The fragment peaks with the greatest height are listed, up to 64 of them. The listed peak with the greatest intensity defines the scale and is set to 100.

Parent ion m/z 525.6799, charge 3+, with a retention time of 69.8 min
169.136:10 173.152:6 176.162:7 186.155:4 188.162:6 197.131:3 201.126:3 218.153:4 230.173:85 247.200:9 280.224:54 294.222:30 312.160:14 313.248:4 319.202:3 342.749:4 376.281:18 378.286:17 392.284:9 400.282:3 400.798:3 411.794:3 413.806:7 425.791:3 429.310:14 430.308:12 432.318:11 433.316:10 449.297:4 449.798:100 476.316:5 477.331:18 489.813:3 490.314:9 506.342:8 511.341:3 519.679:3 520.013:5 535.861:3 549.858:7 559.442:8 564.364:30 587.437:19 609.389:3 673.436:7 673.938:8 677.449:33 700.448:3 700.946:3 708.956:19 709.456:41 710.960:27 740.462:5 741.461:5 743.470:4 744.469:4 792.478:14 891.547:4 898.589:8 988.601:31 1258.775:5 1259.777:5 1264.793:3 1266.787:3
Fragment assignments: y1 +K(+229.16) = 376.28; y2 +T = 477.33; y3 +S = 564.36; y4 +L = 677.45; y5 +D = 792.48; y6 +V = 891.55; y7 +P = 988.60; b1 +(+229.16)-K(+229.16) = 587.44; b1(2+) = 294.22; b2(2+) +P = 342.75; b3(2+) +V = 392.28; b4 +D = 898.59; b4(2+) = 449.80; b5(2+) +L = 506.34; b6(2+) +S = 549.86; a1 = 559.44; prec-H2O(3+) = 519.68; int. PV-CO = 169.14; int. PV = 197.13; int. LS = 201.13; int. PVD = 312.16; intact tag = 230.17; prec-H2O(3+) iso1 = 520.01
Assignment: (+229.16)-K(+229.16)PVDLSTK(+229.16)
ID confidence: 99%
PTMs: a TMT 6/10/11-plex tag on the N-terminus, a TMT 6/10/11-plex tag on K1 and a TMT 6/10/11-plex tag on K8 | Chemical formula: C63[13C]12H130N13[15N]3O19 | Theoretical neutral mass: 1574.0012 Da | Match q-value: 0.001 | Protein match: DEAD/DEAH box helicase domain protein (Dhaf_0631, B8FV51) | Residues: 697-704 | Species: Desulfitobacterium hafniense | Observed mass: 1574.018 Da | Order taken from the database: none

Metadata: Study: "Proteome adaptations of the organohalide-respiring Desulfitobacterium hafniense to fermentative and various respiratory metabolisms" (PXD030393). The sample under study is from Desulfitobacterium hafniense DCB-2. Experimental condition: strain: DCB-2; material: cells; extract: OFF-Gel peptide fraction; fraction: 11. Enzyme used for proteolysis: trypsin. These are HCD spectra acquired on Orbitrap Fusion Lumos.